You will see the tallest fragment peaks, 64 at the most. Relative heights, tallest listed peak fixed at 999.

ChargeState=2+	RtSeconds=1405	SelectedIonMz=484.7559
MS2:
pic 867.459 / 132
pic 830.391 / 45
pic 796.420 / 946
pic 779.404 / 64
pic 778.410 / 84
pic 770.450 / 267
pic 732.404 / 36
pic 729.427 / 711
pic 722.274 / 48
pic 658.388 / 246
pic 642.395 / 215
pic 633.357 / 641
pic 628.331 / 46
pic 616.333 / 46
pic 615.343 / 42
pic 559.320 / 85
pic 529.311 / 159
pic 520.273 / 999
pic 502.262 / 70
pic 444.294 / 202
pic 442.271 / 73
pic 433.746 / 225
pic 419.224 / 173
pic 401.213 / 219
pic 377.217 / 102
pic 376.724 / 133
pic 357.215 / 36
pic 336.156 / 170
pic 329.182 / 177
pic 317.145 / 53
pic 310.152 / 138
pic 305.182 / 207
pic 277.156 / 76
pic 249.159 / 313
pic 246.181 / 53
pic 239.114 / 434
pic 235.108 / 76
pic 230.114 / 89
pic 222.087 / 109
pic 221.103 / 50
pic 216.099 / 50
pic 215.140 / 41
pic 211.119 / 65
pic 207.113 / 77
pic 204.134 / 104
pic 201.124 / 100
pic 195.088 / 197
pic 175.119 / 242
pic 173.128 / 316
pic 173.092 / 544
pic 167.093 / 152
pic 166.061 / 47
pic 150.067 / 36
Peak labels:
204.13,y2 +GK
305.18,y3 +T
419.22,y4 +N
520.27,y5 +T
633.36,y6 +I
796.42,y7 +Y
867.46,y8 +A
173.09,b2 +TA
336.16,b3 +Y
401.21,y4-H2O
502.26,y5-H2O
615.34,y6-H2O
616.33,y6-NH3
778.41,y7-H2O
207.11,internal AY-CO
215.14,internal IT
216.10,internal TN
235.11,internal AY
249.16,internal YI-CO
277.16,internal YI
317.15,internal TNT
329.18,internal ITN
Interpretation: TAYITNTGK (prob. 99%)
PTMs: none; Precursor mass error: -0.2 ppm; Intensity explained: 53%; Protein: PPM-type phosphatase domain-containing protein (aq_933, O67075); Residues: 5-13; Taxon: Aquifex aeolicus; Precursor neutral mass: 967.497 Da
Probable co-eluting peptide: THAVDVAVR, 2+, precursor 484.27. Ions: y1 175.12, b2 239.11, b3 310.15, y4 444.29, y5 559.32, y6 658.39, y7 729.43

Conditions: Taxonomy: Aquifex aeolicus. Sample conditions: strain: VF5; material: cells; medium: SME mineral medium with H2/CO2 and thiosulfate; time: late exponential phase; extract: soluble fraction. Enzyme: trypsin. The instrument was Q Exactive, and the fragmentation method was HCD.